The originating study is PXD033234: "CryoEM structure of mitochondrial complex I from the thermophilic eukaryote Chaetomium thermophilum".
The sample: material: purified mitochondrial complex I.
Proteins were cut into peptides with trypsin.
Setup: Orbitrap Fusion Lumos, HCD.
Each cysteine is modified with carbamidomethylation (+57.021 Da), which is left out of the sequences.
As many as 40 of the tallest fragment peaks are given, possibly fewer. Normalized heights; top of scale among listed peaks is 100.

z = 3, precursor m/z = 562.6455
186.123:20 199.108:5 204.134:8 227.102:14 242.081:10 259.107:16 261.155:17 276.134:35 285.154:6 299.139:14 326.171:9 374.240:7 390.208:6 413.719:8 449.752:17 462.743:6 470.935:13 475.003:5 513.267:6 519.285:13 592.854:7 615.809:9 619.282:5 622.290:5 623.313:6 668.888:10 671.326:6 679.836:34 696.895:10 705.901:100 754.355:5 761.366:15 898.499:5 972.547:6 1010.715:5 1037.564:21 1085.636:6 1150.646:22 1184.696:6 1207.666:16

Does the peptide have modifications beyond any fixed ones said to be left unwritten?
No.

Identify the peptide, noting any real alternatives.
FQPEVLEREALLGKG (high)

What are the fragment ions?
705.90 y13^2, 276.13 b2, 186.12 y2-H2O, 261.16 y3, 259.11 b2-NH3, 227.10 int. PE, 470.94 y13^3, 696.90 y13-H2O^2, 326.17 int. PEV, 204.13 y2, 592.85 y11^2, 374.24 y4, 1184.70 y11, 1085.64 y10, 972.55 y9, 199.11 int. PE-CO